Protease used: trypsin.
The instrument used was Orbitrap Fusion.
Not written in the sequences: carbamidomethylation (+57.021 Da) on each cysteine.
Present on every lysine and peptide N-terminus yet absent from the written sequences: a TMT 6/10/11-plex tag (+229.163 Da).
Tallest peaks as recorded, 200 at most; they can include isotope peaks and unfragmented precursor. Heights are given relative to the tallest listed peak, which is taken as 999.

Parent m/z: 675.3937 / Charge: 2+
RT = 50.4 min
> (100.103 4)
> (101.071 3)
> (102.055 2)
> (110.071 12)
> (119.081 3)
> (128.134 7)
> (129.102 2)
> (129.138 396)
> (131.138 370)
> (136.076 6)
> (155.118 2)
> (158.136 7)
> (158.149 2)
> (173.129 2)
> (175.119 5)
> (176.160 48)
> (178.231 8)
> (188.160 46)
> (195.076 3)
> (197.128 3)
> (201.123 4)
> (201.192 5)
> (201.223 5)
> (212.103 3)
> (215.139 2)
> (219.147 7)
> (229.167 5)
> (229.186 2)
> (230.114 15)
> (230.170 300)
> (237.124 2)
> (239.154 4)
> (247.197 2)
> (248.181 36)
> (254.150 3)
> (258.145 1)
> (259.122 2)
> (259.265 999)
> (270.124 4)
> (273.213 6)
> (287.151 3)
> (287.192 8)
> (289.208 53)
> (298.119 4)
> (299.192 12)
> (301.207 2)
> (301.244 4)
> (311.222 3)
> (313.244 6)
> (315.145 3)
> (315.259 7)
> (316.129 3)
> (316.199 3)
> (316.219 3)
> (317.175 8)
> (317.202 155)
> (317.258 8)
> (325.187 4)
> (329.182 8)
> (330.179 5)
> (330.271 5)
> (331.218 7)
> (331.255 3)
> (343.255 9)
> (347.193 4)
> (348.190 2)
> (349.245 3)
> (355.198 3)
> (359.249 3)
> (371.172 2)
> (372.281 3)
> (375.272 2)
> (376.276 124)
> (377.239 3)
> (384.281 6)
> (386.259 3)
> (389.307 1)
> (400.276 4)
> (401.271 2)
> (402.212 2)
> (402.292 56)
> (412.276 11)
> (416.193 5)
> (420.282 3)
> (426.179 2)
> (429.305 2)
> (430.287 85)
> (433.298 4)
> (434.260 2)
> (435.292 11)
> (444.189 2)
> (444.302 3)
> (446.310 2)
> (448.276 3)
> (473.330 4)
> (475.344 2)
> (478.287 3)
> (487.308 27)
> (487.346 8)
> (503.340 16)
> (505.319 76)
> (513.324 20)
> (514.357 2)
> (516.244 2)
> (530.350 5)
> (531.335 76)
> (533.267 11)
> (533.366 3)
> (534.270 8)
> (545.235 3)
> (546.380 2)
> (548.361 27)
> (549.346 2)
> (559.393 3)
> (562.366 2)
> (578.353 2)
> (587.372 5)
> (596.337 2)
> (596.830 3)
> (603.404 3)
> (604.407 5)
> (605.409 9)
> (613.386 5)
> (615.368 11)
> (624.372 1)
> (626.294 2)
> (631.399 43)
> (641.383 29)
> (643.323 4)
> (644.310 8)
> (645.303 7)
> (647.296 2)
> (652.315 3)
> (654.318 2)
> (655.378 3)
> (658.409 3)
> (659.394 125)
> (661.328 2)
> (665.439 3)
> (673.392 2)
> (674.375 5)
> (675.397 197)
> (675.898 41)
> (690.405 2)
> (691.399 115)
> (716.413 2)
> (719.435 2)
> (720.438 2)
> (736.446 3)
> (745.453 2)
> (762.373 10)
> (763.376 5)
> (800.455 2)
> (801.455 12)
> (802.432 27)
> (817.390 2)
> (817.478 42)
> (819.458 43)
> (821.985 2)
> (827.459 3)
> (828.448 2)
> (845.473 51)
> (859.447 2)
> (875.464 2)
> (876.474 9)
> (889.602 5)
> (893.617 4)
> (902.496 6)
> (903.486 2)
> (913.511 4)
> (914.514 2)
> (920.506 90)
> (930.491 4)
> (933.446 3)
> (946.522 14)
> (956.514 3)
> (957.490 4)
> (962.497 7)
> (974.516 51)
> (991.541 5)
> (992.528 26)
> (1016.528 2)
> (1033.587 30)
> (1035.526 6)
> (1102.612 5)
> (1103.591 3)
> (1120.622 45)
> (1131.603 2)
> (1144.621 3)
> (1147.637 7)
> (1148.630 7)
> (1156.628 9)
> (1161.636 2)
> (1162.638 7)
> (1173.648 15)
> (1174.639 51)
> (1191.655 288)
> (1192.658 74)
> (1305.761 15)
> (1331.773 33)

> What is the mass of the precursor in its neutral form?
By the relation M = (m/z − 1.00728) × 2, M is 1348.773 Da.

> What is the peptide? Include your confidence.
SITQWEK [99%]

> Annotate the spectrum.
ion	m/z
reporter ion	129.138
reporter ion	131.138
intact tag	230.170
precursor++	675.397
b1	317.202
b4	659.394
y1	376.276
y3	691.399
y5	920.506
b2	430.287
b3	531.335
y2	505.319
a2	402.292
a1	289.208
b5	845.473
b6	974.516
y4	819.458
a4	631.399
a5	817.478
precursor++ isotope	675.898
y6	1033.587
b4-H2O	641.383
y4-NH3	802.432
y2-H2O	487.308
b3-H2O	513.324
a3	503.340
a6	946.522
y4-H2O	801.455
b2-H2O	412.276
reporter ion	128.134
y5-H2O	902.496
internal TQW	416.193
b6-NH3	957.490
internal TQWE	545.235
b5-H2O	827.459
b6-H2O	956.514
y1-NH3	359.249
imm. Q	101.071
b5-NH3	828.448
y5-NH3	903.486
y3-H2O	673.392
internal QWE	444.189
internal QWE-H2O	426.179
imm. E	102.055